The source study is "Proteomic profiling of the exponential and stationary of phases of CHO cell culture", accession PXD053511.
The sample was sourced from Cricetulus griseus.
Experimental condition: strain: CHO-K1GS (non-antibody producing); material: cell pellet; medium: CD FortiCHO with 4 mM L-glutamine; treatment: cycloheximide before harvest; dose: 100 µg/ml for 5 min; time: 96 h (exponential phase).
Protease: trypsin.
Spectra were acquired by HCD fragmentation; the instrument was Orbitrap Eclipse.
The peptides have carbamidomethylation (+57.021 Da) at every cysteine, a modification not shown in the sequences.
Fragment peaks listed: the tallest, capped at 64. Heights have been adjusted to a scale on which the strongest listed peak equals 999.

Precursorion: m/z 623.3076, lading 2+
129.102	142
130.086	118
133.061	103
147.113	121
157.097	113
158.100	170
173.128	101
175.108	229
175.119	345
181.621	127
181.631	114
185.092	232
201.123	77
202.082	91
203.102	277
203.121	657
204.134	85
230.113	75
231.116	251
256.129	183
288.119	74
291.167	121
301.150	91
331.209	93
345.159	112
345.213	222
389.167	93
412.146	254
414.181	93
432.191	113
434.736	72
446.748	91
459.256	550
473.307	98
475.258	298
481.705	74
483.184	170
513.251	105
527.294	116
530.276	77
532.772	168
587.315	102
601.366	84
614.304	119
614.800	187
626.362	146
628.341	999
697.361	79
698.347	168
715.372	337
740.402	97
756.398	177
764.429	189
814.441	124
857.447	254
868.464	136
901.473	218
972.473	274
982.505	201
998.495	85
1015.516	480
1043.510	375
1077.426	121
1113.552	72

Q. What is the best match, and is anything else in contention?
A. {"TTADTQPAEGVR": "99%"}

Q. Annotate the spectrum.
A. 175.11 (a2+), 175.12 (y1+), 185.09 (b2-H2O+), 203.10 (b2+), 256.13 (b3-H2O+), 288.12 (int(TAD)), 331.21 (y3+), 389.17 (b4+), 513.25 (y10-H2O++), 614.30 (precursor-H2O++), 614.80 (precursor-NH3++), 628.34 (y6+), 756.40 (y7+), 857.45 (y8+), 972.47 (y9+), 1043.51 (y10+)
Apparently also in the isolation window: MVNSVQQPASGK, 2+, precursor 623.32. Ions: 147.11 (y1+), 204.13 (y2+), 231.12 (b2+), 291.17 (y3+), 345.16 (b3+), 432.19 (b4+), 459.26 (y5+), 587.32 (y6+), 715.37 (y7+), 814.44 (y8+), 901.47 (y9+), 1015.52 (y10+)